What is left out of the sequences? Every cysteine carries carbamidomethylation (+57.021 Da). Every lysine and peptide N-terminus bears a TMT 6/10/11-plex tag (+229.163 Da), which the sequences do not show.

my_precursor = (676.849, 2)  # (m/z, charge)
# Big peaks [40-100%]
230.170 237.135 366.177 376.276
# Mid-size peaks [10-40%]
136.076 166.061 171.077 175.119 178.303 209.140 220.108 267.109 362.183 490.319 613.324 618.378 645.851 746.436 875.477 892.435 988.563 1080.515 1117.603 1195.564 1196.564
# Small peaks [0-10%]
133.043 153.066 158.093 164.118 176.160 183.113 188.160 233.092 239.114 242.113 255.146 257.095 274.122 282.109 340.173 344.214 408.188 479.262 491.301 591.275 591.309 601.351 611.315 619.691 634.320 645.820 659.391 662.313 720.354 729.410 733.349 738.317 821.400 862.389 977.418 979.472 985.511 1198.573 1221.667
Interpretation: NSCAAEDK
Probability correct: 90%
Modifications: only the fixed ones | Elemental formula: C49[13C]8H95N13[15N]2O20S | Share of listed intensity explained: 22% | Bond coverage: 6 of 7 | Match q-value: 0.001 | From protein: Glycine amidinotransferase, mitochondrial (Gatm, Q9D964) | Species: Mus musculus | Precursor neutral mass: 1351.683 Da
Peak labels: 376.28: y1, 491.30: y2, 344.21: b1, 591.28: b3, 662.31: b4, 733.35: b5, 862.39: b6, 977.42: b7, 634.32: a4, 133.04: imm. C(cam), 230.17: cleaved tag

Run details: The sample originates from Mus musculus. Conditions of this sample: material: spinal cord, Triton X-100 insoluble fraction; extract: 0.5% Triton X-100 insoluble fraction. Peptides were generated by digestion with trypsin. Mass spectrometer: Orbitrap Fusion Lumos.